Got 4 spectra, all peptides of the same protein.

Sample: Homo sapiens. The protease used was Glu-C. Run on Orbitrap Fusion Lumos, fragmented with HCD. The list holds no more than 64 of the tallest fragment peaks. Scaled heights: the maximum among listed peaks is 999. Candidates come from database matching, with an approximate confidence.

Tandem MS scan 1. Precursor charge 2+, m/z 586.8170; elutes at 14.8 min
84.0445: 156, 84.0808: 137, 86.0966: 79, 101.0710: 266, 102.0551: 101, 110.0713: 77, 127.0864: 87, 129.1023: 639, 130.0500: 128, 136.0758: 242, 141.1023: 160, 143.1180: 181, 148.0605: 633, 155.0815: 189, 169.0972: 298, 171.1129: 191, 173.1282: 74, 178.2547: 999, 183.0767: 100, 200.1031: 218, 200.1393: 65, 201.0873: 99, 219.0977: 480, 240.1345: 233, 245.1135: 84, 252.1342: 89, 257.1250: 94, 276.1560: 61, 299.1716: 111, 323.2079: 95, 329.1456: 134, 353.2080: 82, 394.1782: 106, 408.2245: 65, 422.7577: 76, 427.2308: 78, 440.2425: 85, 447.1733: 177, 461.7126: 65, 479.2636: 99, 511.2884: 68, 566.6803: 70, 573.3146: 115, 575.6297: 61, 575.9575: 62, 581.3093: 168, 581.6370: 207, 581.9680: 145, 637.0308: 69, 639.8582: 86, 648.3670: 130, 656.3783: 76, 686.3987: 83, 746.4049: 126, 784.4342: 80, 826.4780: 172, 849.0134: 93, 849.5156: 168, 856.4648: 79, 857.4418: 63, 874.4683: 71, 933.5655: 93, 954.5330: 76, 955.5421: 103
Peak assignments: 148.06 = y1, 219.10 = y2, 101.07 = Imm-Q, 171.11 = b2, 143.12 = a2, 826.48 = b8, 84.04 = Imm-E-H2O, 84.08 = Imm-K-NH3, 329.15 = y3-H2O, 130.05 = y1-H2O, 746.40 = y7, 299.17 = b3, 102.06 = Imm-E, 201.09 = y2-H2O, 86.10 = Imm-L/I, 427.23 = b4, 954.53 = b9, 874.47 = y8, 857.44 = y8-NH3
Candidate sequences:
1) VAQQKSLAQAE - very strong

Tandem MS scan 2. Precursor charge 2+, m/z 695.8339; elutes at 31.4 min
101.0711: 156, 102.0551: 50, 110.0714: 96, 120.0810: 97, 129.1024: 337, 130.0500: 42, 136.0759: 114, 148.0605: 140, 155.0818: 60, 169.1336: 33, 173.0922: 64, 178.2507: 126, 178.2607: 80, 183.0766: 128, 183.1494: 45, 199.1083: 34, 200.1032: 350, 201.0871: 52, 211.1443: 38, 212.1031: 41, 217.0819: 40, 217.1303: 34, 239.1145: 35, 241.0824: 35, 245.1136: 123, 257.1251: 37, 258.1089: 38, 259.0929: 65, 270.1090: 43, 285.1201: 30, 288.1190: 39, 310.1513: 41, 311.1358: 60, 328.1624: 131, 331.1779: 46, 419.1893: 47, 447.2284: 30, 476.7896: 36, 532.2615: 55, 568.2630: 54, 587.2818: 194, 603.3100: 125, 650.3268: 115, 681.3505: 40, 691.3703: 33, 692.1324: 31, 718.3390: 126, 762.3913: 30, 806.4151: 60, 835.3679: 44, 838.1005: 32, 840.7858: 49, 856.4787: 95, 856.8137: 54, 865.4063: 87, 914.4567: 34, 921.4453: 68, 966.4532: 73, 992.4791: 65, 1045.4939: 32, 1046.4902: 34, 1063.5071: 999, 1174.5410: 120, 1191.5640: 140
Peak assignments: 1063.51 = y9, 200.10 = b2, 587.28 = y10-H2O++, 101.07 = Imm-Q, 1191.56 = y10, 148.06 = y1, 328.16 = b3, 183.08 = b2-NH3, 718.34 = y6, 603.31 = y5, 1174.54 = y10-NH3, 120.08 = Imm-F, 865.41 = y7, 966.45 = y8, 311.14 = b3-NH3, 532.26 = y9++, 102.06 = Imm-E, 419.19 = y3, 130.05 = y1-H2O, 310.15 = b3-H2O, 257.13 = internal-QQ, 1046.49 = y9-NH3, 199.11 = internal-PT, 1045.49 = y9-H2O
Candidate sequences:
1) AQQPTFDALRDE - very strong

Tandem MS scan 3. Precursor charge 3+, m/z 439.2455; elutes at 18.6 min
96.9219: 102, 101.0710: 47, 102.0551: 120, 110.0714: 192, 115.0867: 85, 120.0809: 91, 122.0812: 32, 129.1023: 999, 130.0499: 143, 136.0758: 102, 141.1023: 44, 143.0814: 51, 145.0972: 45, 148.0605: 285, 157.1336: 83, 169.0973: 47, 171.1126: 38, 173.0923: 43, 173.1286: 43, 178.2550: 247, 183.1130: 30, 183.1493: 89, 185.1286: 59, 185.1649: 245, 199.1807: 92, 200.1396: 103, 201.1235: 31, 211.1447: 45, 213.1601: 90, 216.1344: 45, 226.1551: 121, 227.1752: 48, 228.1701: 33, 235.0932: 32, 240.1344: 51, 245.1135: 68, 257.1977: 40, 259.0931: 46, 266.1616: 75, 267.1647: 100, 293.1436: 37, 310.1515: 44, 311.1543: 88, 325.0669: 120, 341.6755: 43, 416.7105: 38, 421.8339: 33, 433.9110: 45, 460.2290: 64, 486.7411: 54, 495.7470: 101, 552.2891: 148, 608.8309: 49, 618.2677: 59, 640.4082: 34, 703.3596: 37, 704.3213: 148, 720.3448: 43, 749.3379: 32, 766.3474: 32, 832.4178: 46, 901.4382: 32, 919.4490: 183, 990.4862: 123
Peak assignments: 148.06 = y1, 185.16 = a2, 919.45 = y8, 552.29 = y10++, 704.32 = y6, 130.05 = y1-H2O, 990.49 = y9, 102.06 = Imm-E, 495.75 = y9++, 213.16 = b2, 460.23 = y8++, 486.74 = y9-H2O++, 608.83 = y11++, 259.09 = y2-H2O, 832.42 = y7, 416.71 = y7++, 901.44 = y8-H2O
Candidate sequences:
1) VLLASKARAEEE - very strong

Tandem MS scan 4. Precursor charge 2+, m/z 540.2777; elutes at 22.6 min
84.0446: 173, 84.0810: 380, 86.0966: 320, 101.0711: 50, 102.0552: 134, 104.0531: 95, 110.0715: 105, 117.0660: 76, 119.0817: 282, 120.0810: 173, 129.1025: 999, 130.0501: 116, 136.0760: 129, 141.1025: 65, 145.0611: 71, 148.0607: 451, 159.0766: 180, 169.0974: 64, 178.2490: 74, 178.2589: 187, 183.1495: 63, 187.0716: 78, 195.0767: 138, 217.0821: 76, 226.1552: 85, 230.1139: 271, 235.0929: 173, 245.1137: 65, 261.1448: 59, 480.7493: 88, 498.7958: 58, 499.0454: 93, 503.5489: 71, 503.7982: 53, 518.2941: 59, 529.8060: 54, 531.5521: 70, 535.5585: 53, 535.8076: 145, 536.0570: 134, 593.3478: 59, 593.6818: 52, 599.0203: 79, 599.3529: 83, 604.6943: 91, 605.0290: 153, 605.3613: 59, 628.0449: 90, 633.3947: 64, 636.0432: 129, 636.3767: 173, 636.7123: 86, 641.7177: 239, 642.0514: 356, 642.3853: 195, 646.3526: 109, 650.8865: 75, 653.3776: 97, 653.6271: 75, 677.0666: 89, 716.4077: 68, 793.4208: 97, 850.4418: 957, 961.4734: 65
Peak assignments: 850.44 = y7, 148.06 = y1, 86.10 = Imm-L/I, 230.11 = b2, 120.08 = Imm-F, 84.04 = Imm-E-H2O, 102.06 = Imm-E, 130.05 = y1-H2O, 646.35 = y5, 793.42 = y6, 480.75 = y8-H2O++, 961.47 = y8-NH3, 261.14 = y2, 518.29 = y4, 101.07 = Imm-Q
Candidate sequences:
1) TQGFQRTLE - very strong

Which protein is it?
Plectin (PLEC, Q15149).